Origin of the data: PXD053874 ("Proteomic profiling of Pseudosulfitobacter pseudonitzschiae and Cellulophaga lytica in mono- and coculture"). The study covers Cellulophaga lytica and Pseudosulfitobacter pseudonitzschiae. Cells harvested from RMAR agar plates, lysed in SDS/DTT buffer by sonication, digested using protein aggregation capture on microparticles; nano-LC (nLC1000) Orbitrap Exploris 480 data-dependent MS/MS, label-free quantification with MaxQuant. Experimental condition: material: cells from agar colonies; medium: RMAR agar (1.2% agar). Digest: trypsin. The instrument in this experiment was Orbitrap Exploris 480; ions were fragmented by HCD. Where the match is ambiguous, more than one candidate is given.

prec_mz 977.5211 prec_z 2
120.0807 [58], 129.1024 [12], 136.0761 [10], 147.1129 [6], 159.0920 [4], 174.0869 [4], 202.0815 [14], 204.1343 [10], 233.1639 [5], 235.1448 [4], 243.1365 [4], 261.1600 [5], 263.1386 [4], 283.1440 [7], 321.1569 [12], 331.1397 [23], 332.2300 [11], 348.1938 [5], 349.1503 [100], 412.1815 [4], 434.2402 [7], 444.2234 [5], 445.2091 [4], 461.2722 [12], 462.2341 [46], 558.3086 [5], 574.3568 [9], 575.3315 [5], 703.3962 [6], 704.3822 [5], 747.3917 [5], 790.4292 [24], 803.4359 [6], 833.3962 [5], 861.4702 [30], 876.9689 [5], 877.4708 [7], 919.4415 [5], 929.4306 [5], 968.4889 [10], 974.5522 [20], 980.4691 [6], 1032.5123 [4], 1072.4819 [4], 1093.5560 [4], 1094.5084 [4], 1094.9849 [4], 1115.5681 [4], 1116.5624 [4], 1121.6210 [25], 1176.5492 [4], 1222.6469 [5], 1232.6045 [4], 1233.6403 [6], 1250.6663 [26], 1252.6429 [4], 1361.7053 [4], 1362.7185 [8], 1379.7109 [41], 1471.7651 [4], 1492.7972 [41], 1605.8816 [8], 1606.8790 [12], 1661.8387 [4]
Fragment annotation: y1 +K 147.1129; y2 +G 204.1343; y3 +K 332.2300; y4 +E 461.2722; y5 +I 574.3568; y6 +E 703.3962; y7 +S 790.4292; y8 +A 861.4702; y9 +L 974.5522; y10 +F 1121.6210; y11 +E 1250.6663; y12 +E 1379.7109; y13 +I 1492.7972; y14 +I 1605.8816; y14^2+ 803.4359; y15^2+ +F 876.9689; b2 +NS 202.0815; b3 +F 349.1503; b4 +I 462.2341; b7 +IEE 833.3962; b8 +F 980.4691; b9 +L 1093.5560; y1-18 129.1024; y11-17 1233.6403; y12-18 1361.7053; b3-18 331.1397; b4-18 444.2234; b4-17 445.2091; a2 174.0869; a3 321.1569; a4 434.2402; internal-FI-28 233.1639; internal-IE 243.1365; internal-FI 261.1600; internal-SFI 348.1938; imm(F) 120.0807; y15^2+ isotope 877.4708; y14 isotope 1606.8790
Best candidate: NSFIIEEFLASEIEKGK (90%)
Formula: C89H140N20O29; Monoisotopic mass: 1953.0095 Da; Error: +9.3 ppm; Cleavages seen: 15 of 16; Species: Cellulophaga lytica; Residues the ladder does not order: N1-S2